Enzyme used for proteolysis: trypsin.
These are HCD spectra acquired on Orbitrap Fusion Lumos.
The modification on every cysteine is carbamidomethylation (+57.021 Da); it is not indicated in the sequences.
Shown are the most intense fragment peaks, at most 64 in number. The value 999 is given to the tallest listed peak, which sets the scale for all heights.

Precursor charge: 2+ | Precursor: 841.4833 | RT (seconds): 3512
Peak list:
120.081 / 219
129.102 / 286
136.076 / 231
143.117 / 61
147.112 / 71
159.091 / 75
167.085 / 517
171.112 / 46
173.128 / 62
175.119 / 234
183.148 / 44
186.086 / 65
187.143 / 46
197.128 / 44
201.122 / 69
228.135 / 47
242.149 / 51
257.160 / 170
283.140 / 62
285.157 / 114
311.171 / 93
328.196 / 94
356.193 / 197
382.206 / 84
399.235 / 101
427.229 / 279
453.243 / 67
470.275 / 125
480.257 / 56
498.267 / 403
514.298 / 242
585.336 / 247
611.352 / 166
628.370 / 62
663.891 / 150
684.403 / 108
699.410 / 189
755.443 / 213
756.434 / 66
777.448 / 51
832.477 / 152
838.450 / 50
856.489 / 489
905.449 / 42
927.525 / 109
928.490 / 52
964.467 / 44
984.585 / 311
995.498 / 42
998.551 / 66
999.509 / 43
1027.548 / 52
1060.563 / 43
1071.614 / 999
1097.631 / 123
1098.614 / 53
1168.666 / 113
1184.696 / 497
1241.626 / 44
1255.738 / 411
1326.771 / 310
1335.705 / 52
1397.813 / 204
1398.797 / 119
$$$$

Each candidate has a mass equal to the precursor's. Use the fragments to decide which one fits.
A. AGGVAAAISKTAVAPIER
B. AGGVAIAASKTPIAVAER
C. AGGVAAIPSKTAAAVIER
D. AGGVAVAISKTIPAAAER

AGGVAAAISKTAVAPIER, option A.

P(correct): 99%
Identified fragments: 143.117 = internal-VA-CO; 171.112 = internal-VA; 173.128 = internal-IS-CO; 175.119 = y1; 186.086 = b3; 201.122 = internal-IS; 228.135 = internal-GVA; 242.149 = internal-VAA; 257.160 = a4; 285.157 = b4; 328.196 = a5; 356.193 = b5; 399.235 = y3-H2O; 427.229 = b6; 470.275 = a7; 480.257 = b7-H2O; 498.267 = b7; 514.298 = y4; 585.336 = y5; 611.352 = b8; 628.370 = y12(2+); 663.891 = y13(2+); 684.403 = y6; 699.410 = y14(2+); 755.443 = y7; 777.448 = y16(2+); 832.477 = prec-H2O(2+); 856.489 = y8; 927.525 = b11; 984.585 = y9; 1071.614 = y10; 1097.631 = b13; 1168.666 = b14; 1184.696 = y11; 1255.738 = y12; 1326.771 = y13; 1397.813 = y14